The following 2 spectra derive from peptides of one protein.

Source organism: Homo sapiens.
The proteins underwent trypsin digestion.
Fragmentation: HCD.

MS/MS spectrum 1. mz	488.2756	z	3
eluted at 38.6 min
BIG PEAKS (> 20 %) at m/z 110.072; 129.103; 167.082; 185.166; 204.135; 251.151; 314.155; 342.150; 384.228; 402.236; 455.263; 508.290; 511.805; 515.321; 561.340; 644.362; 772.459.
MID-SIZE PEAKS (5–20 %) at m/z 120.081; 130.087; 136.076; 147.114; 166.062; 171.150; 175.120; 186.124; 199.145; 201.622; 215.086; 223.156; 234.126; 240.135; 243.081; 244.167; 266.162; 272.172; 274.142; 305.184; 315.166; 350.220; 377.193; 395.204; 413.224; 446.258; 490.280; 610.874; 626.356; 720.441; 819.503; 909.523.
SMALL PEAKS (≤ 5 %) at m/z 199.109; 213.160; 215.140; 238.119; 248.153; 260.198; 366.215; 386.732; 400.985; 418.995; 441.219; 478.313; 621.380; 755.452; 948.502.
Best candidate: (-17.03)-QMVVIHKEIPTGK
Estimated probability: 99%
Next best: -
Annotated peaks:
mz,ion
110.072,Imm-H
129.103,y1-H2O
130.087,y1-NH3
147.114,y1
171.150,int. VV-CO
185.166,int. VI-CO
186.124,y2-H2O
199.109,int. PT
199.145,int. VV
201.622,y4^2
204.135,y2
213.160,int. VI
215.086,a2
223.156,int. IH-CO
243.081,b2
251.151,int. IH
266.162,int. HK
305.184,y3
314.155,a3
342.150,b3
350.220,int. VIH
377.193,int. HKE-H2O
384.228,y4-H2O
386.732,y7^2
395.204,int. HKE
402.236,y4
413.224,a4
441.219,b4
446.258,y8-H2O^2
455.263,y8^2
478.313,int. VIHK
508.290,int. IHKE
511.805,y9^2
515.321,y5
561.340,y10^2
610.874,y11^2
626.356,y6-H2O
644.362,y6
772.459,y7
909.523,y8
948.502,b8

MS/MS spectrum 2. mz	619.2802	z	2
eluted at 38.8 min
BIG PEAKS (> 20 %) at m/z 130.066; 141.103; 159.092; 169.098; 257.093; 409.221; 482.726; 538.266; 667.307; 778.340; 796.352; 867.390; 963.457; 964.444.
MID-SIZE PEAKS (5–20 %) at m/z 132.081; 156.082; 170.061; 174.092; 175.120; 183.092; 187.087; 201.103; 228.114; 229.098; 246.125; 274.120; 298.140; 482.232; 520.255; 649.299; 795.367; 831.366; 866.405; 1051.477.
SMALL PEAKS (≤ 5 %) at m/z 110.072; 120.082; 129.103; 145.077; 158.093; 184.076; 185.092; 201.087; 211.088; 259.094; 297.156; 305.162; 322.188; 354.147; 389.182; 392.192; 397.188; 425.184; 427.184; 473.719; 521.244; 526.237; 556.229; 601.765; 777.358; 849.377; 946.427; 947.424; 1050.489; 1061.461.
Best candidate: WSPAQ(+0.98)EESFR
Estimated probability: 99%
Next best: -
Annotated peaks:
mz,ion
120.082,Imm-F
141.103,int. PA-CO
158.093,y1-NH3
159.092,Imm-W
169.098,int. PA
175.120,y1
185.092,int. SP
201.087,int. AQ(+0.98)
246.125,a2
259.094,int. Q(+0.98)E
274.120,b2
298.140,int. PAQ(+0.98)
305.162,y2-NH3
322.188,y2
392.192,y3-NH3
409.221,y3
427.184,int. PAQ(+0.98)E
473.719,y8-H2O^2
482.726,y8^2
520.255,y4-H2O
521.244,y4-NH3
526.237,y9^2
538.266,y4
556.229,int. PAQ(+0.98)EE
649.299,y5-H2O
667.307,y5
778.340,y6-H2O
796.352,y6
849.377,y7-H2O
867.390,y7
946.427,y8-H2O
947.424,y8-NH3
964.444,y8
1051.477,y9

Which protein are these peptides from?
Zinc finger protein 232 (ZNF232, Q9UNY5).

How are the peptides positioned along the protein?
WSPAQEESFR (278-287), QMVVIHKEIPTGK (288-300).

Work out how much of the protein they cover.
23 of 444 residues covered (5%).